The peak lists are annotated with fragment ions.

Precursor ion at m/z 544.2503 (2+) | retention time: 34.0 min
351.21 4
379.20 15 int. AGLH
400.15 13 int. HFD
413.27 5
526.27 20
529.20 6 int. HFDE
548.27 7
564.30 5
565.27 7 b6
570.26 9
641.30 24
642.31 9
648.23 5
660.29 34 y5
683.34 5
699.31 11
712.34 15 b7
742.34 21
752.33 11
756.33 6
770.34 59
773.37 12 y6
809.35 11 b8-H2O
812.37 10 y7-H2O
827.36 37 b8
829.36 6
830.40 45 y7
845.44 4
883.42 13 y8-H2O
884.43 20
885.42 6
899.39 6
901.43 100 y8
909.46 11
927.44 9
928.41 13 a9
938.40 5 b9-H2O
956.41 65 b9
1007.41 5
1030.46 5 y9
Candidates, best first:
1) GEAGLHFDEL (prob. 99%)
Mods: none
Elemental formula: C48H70N12O17
Theoretical neutral mass: 1086.4982 Da
Mass error: -11.2 ppm
Share of listed intensity explained: 60%
Bonds covered: 9 of 9
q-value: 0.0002
Source protein: Intraflagellar transport protein 20 homolog (IFT20, Q8IY31)
Organism: Homo sapiens
Precursor neutral mass: 1086.486 Da
Order not shown by the fragments: none

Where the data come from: Derived from Homo sapiens. Which protease was used? None; the peptides were measured undigested. Acquisition was done on Bruker Daltonics timsTOF series.